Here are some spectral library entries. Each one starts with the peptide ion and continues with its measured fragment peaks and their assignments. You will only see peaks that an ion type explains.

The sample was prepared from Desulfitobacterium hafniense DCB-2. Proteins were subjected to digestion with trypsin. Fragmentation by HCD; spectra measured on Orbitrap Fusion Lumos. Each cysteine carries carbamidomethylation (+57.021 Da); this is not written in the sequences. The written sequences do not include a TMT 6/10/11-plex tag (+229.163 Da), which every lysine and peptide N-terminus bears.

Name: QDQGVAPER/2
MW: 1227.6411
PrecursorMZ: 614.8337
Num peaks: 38
112.088 7 Imm-R-17
141.103 4 AP-28 internal
158.094 11 y1-17
169.099 4 AP internal
175.120 93 y1
199.109 15 PE-28 internal
227.104 26 PE internal
230.172 48 intact tag
244.095 6 DQ internal
285.158 5 QGV internal
287.137 10 y2-17
298.142 4 APE internal
301.117 10 DQG internal
330.237 20 a1
358.232 31 b1
384.191 78 y3-17
400.186 6 DQGV internal
401.218 29 y3
455.228 19 y4-17
472.255 19 y4
473.260 85 b2
571.325 4 y5
573.324 8 a3
601.319 27 b3
605.827 8 precursor-18^2+
606.320 13 precursor-17^2+
628.346 20 y6
630.345 5 a4
658.341 92 b4
738.394 10 y7-18
739.380 19 y7-17
756.405 100 y7
800.453 10 a6
828.447 78 b6
854.407 5 y8-17
871.432 35 y8
1026.549 9 a8
1054.538 14 b8
ID confidence: 0.99

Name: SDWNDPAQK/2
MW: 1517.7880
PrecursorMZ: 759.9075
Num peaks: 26
169.098 4 PA internal
230.172 86 intact tag
289.209 7 a1
297.158 3 PAQ internal
317.205 10 b1
376.279 38 y1
432.233 61 b2
487.312 10 y2-17
504.338 19 y2
575.376 11 y3
590.319 4 a3
618.314 8 b3
672.430 100 y4
704.361 6 a4
732.357 14 b4
751.394 8 precursor-17^2+
787.456 8 y5
829.373 4 b5-18
830.357 6 b5-17
847.385 100 b5
901.498 4 y6
987.479 4 a7
1015.476 7 b7
1087.581 8 y7
1143.534 4 b8
1202.607 4 y8
ID confidence: 0.99

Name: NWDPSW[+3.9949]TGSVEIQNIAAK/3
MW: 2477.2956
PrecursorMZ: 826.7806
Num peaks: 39
159.078 2 TG internal
185.093 2 PS internal
200.141 3 NI-28 internal
228.136 2 NI internal
229.120 5 VE internal
230.172 24 intact tag
242.152 4 IQ internal
243.111 6 QN internal
344.216 13 b1
356.196 5 IQN internal
375.169 5 PSW[+3.9949] internal
376.279 26 y1
447.317 33 y2
502.302 5 a2
518.355 63 y3
530.297 9 b2
628.300 3 b3-17
631.440 16 y4
645.325 100 b3
728.457 2 y5-17
742.379 5 b4
745.483 18 y5
801.416 4 a5
811.400 4 b5-18
829.412 18 b5
856.517 7 y6-17
873.543 10 y6
986.628 5 y7
1001.477 3 b6-18
1019.487 14 b6
1102.525 2 b7-18
1115.672 4 y8
1120.535 6 b7
1177.557 4 b8
1236.595 3 a9
1246.579 9 b9-18
1264.590 8 b9
1363.661 3 b10
1492.702 5 b11
ID confidence: 0.90